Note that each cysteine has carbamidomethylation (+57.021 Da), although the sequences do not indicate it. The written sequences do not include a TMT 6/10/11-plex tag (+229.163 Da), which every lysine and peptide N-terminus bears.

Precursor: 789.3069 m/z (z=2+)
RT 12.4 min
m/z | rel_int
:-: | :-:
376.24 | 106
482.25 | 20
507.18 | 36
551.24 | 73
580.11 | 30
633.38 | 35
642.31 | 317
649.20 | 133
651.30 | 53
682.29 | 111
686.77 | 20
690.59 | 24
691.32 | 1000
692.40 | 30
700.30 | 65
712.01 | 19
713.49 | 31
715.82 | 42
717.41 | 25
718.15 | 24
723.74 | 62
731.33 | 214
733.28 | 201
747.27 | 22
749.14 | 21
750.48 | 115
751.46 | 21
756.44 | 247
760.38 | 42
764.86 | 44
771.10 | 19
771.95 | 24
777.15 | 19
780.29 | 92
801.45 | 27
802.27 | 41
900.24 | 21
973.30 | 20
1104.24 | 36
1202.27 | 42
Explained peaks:
  376.24 y1 +K
  507.18 y2 +M
  733.28 y4 +PE
  900.24 y5 +S(+79.97)
  1202.27 b7
  802.27 y5-98
  580.11 b3-98
  747.27 b4-98
  973.30 b6-98
  1104.24 b7-98
  780.29 precursor-18^2
Sequence: S(+79.97)NS(+79.97)S(+79.97)PEMK [0.80]

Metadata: This sample is of Homo sapiens origin. Nuclear/cytosolic fractionation; LysC/trypsin digestion, TMT labelling and pooling, Fe-NTA phosphopeptide enrichment, high-pH reversed-phase fractionation (6 fractions); nanoLC on Accucore150 C18, Orbitrap Fusion Lumos, SPS-MS3 TMT. Experimental condition: strain: HEK293T; material: cells; extract: phosphopeptide enrichment (Fe-NTA); fraction: 2. The peptides come from proteins digested with trypsin. Instrument: Orbitrap Fusion Lumos; fragmentation: CID. Expect fragment mass errors of up to 0.5 m/z.